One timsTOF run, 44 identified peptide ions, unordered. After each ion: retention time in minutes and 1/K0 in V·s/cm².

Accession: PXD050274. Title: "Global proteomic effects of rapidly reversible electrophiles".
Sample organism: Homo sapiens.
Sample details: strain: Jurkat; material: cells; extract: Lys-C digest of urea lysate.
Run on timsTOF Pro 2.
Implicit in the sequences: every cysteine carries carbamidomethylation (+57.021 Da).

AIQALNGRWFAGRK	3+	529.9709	28.1	0.818
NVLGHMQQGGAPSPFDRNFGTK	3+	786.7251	29.3	0.995
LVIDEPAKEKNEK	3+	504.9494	18.0	0.814
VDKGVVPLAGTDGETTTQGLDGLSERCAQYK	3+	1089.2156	31.1	1.203
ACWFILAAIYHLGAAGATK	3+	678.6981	50.8	0.966
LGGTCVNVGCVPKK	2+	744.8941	22.0	1.065
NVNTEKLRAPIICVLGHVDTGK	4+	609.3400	33.7	0.893
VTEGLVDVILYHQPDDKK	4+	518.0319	35.9	0.790
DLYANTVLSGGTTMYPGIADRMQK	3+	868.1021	38.3	0.967
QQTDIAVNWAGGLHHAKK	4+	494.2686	24.7	0.790
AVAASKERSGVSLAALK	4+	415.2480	22.6	0.740
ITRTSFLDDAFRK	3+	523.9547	28.9	0.844
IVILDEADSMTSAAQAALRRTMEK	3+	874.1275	44.8	1.010
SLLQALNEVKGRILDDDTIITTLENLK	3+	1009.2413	53.9	1.099
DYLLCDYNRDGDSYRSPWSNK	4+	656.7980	32.7	0.903
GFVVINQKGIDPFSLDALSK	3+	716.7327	42.9	0.897
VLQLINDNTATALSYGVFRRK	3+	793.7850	38.3	0.999
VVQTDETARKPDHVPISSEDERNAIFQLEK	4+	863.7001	28.9	1.030
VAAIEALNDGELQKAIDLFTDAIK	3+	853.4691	55.6	1.083
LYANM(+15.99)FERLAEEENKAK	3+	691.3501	29.0	0.967
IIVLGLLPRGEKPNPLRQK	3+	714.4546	31.9	1.005
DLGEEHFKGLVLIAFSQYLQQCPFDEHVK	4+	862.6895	49.3	1.046
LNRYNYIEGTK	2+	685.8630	21.5	0.995
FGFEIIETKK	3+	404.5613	32.6	0.733
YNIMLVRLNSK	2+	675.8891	32.3	1.018
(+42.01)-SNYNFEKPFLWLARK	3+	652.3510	38.4	0.909
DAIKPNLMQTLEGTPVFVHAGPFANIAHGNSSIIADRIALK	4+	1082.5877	44.4	1.256
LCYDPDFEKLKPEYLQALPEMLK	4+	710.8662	43.8	1.038
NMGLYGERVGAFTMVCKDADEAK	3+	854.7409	32.3	1.075
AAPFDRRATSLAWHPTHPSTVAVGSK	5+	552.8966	26.1	0.908
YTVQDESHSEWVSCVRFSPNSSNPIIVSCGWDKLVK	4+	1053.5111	39.9	1.227
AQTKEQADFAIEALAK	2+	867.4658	31.4	1.102
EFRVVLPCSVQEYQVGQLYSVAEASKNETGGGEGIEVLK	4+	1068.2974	43.0	1.219
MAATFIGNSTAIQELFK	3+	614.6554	46.4	0.899
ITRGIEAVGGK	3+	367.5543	18.2	0.712
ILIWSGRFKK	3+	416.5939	27.9	0.716
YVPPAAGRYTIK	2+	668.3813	23.9	1.019
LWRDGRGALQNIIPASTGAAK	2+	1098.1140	31.3	1.207
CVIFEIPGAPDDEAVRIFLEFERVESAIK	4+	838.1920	55.5	1.053
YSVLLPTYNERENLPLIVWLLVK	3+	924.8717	56.4	1.041
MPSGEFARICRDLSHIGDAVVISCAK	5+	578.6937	39.3	0.897
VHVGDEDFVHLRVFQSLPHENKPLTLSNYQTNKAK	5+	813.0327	33.3	1.043
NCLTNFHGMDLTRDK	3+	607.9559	28.2	0.873
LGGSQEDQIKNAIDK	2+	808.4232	24.9	1.066